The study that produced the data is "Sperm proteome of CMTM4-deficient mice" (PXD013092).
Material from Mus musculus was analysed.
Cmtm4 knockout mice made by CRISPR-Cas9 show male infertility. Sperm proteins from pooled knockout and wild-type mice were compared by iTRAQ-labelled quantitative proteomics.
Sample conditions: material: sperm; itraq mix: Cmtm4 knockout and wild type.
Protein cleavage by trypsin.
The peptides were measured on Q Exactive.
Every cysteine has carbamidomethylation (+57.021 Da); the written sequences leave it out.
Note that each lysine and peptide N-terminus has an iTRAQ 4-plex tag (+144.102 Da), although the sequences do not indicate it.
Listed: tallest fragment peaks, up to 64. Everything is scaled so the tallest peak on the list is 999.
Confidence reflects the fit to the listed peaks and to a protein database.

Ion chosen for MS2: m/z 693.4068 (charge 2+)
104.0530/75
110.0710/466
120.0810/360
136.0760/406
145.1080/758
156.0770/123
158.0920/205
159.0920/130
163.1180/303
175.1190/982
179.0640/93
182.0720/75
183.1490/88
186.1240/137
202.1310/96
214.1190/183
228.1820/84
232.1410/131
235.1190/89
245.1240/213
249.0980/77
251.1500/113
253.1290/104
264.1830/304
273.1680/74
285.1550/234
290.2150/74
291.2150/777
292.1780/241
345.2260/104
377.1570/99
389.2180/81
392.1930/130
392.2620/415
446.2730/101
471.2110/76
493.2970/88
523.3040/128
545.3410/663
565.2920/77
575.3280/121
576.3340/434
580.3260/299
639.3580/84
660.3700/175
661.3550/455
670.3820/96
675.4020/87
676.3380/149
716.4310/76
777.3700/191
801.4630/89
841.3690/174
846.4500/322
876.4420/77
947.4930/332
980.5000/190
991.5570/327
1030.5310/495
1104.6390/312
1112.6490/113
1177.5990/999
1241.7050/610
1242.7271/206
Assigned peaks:
- 175.1190: y1 +R
- 716.4310: y6
- 991.5570: y8 +FQ
- 1104.6390: y9 +L
- 670.3820: b4
- 158.0920: y1-NH3
- 110.0710: H immonium
- 120.0810: F immonium
- 145.1080: tag ion
Call: HLFQLLSVER, probability 90%
Formula: C61[13C]3H104N17[15N]O16 | Mass error: +3.0 ppm | Matched intensity: 23% | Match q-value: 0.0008 | Protein's organism: Mus musculus | Stretches of unproven order: F3-Q4, L5-E9